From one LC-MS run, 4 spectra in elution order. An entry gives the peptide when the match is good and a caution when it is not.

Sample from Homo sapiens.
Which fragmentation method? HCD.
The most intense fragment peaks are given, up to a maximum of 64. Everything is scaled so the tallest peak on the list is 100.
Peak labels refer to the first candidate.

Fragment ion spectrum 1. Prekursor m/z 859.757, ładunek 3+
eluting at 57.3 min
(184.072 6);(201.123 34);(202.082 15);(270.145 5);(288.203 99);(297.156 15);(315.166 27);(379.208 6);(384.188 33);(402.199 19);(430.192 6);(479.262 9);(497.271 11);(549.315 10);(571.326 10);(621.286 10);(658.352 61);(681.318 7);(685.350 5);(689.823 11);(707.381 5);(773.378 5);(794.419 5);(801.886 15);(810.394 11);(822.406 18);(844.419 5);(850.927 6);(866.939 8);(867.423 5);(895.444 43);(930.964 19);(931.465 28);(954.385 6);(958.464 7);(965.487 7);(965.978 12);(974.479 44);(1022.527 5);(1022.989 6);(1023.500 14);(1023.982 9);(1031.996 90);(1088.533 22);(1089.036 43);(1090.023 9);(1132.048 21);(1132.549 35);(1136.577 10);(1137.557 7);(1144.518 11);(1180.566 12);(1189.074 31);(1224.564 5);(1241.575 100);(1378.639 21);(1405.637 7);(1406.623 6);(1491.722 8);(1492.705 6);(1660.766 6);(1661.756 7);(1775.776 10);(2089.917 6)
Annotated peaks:
m/z 288.20: y2+
m/z 571.33: y5+
m/z 658.35: y6+
m/z 773.38: y7+
m/z 844.42: y8+
m/z 958.46: y9+
m/z 1144.52: y11+
m/z 1241.58: y12+
m/z 621.29: y12++
m/z 1378.64: y13+
m/z 689.82: y13++
m/z 1491.72: y14+
m/z 866.94: y16++
m/z 895.44: y17++
m/z 930.96: y18++
m/z 974.48: y19++
m/z 1032.00: y20++
m/z 1088.53: y21++
m/z 1132.05: y22++
m/z 1189.07: y23++
m/z 201.12: b2+
m/z 315.17: b3+
m/z 402.20: b4+
m/z 810.39: b16++
m/z 867.42: b17++
m/z 1224.56: y12-NH3+
m/z 965.49: y19-H2O++
m/z 965.98: y19-NH3++
m/z 1022.99: y20-H2O++
m/z 1180.57: y23-NH3++
m/z 297.16: b3-H2O+
m/z 384.19: b4-H2O+
m/z 497.27: b5-H2O+
m/z 801.89: b16-NH3++
m/z 184.07: int. NS-H2O
m/z 202.08: int. NS
m/z 379.21: int. QLH
m/z 430.19: int. NSID
m/z 931.47: y18++ iso1
m/z 1089.04: y21++ iso1
m/z 1132.55: y22++ iso1
Peptide call: TVNSIDSAGIQLHPGENADSPADIR (99%)

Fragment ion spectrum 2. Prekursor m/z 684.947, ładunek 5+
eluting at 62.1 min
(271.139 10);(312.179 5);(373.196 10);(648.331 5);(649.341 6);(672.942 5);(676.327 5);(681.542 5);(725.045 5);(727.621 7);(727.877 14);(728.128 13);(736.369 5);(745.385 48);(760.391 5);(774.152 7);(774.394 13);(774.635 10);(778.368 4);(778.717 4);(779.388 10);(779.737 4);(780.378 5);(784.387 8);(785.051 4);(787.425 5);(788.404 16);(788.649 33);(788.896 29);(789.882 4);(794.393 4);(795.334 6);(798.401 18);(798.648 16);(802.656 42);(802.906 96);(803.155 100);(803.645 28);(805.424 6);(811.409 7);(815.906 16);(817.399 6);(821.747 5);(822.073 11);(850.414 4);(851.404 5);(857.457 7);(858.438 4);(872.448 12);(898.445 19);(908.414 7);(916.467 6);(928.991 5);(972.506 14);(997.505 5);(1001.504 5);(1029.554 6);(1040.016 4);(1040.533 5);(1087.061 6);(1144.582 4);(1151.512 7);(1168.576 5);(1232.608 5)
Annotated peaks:
m/z 312.18: y2+
m/z 648.33: y5+
m/z 745.39: y6+
m/z 373.20: y6++
m/z 1001.50: y8+
m/z 815.91: y13++
m/z 872.45: y14++
m/z 928.99: y15++
m/z 972.51: y16++
m/z 271.14: b3+
m/z 681.54: precursor-NH3^5
Peptide call: [Carbamyl]-GLGGGEGGSHGVIQDLSILHQHVQQQPAQHHR (90%)

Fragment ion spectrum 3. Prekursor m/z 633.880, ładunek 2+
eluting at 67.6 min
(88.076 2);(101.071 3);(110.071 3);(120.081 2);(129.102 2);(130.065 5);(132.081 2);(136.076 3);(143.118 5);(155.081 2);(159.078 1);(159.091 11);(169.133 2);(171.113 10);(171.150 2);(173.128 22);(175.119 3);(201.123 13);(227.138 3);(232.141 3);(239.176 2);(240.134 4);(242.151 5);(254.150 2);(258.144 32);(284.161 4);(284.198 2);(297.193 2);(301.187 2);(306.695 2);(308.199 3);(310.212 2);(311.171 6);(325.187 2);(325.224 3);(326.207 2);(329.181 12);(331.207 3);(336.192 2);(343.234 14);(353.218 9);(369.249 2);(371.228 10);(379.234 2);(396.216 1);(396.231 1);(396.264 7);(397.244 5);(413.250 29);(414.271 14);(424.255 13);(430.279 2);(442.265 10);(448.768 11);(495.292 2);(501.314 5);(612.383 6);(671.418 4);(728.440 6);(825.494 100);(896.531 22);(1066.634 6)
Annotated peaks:
m/z 175.12: y1+
m/z 232.14: y2+
m/z 331.21: y3+
m/z 430.28: y4+
m/z 501.31: y5+
m/z 671.42: y7+
m/z 728.44: y8+
m/z 825.49: y9+
m/z 413.25: y9++
m/z 896.53: y10+
m/z 448.77: y10++
m/z 1066.63: y12+
m/z 201.12: b2+
m/z 258.14: b3+
m/z 371.23: b4+
m/z 442.27: b5+
m/z 240.13: b3-H2O+
m/z 353.22: b4-H2O+
m/z 424.26: b5-H2O+
m/z 173.13: a2+
m/z 343.23: a4+
m/z 414.27: a5+
m/z 143.12: int. LG-CO
m/z 155.08: int. PG
m/z 171.11: int. LG
m/z 242.15: int. GLA
m/z 284.20: int. LGL
m/z 325.19: int. PGGL
m/z 495.29: int. PGGLAV
Peptide call: SLGLAPGGLAVVGR (99%)

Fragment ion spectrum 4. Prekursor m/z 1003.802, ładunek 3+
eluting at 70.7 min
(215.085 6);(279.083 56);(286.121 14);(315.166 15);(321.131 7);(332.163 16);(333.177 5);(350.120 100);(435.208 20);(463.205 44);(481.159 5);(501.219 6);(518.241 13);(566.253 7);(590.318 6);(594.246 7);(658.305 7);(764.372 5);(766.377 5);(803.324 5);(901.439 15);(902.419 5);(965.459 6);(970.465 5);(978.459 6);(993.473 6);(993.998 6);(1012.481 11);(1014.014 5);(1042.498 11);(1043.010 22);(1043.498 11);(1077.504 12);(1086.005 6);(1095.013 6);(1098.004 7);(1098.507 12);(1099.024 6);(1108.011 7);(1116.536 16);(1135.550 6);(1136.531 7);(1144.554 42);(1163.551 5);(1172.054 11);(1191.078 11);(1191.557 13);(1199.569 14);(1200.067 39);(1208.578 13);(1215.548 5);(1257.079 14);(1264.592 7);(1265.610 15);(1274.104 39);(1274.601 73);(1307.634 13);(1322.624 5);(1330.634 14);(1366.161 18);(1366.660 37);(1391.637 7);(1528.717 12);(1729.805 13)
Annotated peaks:
m/z 333.18: y3+
m/z 590.32: y6+
m/z 764.37: y8+
m/z 901.44: y9+
m/z 1391.64: y13+
m/z 1528.72: y14+
m/z 1144.55: y23++
m/z 1208.58: y24++
m/z 1274.10: y25++
m/z 1330.63: y26++
m/z 1366.16: y27++
m/z 279.08: b2+
m/z 350.12: b3+
m/z 463.21: b4+
m/z 594.25: b5+
m/z 315.17: y3-H2O+
m/z 1012.48: y10-NH3+
m/z 1135.55: y23-H2O++
m/z 1199.57: y24-H2O++
m/z 1200.07: y24-NH3++
m/z 215.09: b2-CH4SO+
m/z 286.12: b3-CH4SO+
m/z 658.31: b6-CH4SO+
m/z 435.21: a4+
m/z 566.25: a5+
m/z 332.16: int. M[Oxidation]AL
m/z 1274.60: y25++ iso1
m/z 1366.66: y27++ iso1
Peptide call: MM[Oxidation]ALMQGGSTGSLSLHNTFQHSSSGLQSV (55%); else M[Oxidation]MALMQGGSTGSLSLHNTFQHSSSGLQSV (30%)